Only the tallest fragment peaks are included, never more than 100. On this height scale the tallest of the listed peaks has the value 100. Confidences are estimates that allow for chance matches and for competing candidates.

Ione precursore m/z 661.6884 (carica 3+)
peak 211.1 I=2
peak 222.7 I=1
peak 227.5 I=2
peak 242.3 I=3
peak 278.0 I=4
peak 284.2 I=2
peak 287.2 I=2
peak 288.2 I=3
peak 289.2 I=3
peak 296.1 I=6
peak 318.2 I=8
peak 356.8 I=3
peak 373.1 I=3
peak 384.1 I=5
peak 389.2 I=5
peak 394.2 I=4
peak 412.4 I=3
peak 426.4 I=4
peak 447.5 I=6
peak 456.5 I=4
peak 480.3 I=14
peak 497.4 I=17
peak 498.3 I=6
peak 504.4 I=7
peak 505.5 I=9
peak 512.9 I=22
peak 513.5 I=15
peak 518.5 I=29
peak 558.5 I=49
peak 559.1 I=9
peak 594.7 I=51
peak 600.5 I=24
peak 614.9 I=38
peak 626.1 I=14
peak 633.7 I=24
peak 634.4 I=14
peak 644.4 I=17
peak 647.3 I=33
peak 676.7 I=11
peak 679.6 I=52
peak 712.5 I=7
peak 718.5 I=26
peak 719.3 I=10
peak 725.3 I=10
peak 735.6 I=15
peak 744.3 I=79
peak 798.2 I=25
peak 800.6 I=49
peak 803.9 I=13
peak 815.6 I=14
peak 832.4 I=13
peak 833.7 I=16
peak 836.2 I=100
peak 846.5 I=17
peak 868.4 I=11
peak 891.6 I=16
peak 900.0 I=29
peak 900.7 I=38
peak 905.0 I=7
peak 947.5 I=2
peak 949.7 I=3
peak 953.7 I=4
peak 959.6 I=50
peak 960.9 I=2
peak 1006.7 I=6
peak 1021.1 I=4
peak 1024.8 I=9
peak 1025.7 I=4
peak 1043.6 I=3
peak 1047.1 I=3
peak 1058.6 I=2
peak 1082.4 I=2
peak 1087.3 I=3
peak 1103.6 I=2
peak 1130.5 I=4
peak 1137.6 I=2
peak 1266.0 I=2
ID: LQAALEQAQATLTSPEVGR 95%
Modified residues: none; Molecular formula: C84H143N25O30; Calculated monoisotopic mass: 1982.0433 Da; Intensity explained: 39%; Species: Homo sapiens; Measured neutral mass: 1982.043 Da; Order not fixed by the main ion series: L1-Q2, Q7-Q9, T11-T13, S14-G18
Annotation:
242.3 → b2
296.1 → b3-NH3
384.1 → b4
480.3 → y9++ or b5-NH3
497.4 → b5
498.3 → b5 13C
512.9 → b10++
644.4 → y6
679.6 → y13++
744.3 → y14++
800.6 → y15++
836.2 → y16++
905.0 → b18++
953.7 → b9
959.6 → y9
1024.8 → b10
1025.7 → b10 13C

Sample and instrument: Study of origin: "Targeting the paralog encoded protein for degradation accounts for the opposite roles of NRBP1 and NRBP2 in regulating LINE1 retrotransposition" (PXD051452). Derived from Homo sapiens. The sample: strain: MCF-7; material: cells; extract: immunoprecipitate, in-gel trypsin digest. The protein sample was treated with trypsin for digestion. MS2 resolution: low (0.5 m/z tolerance).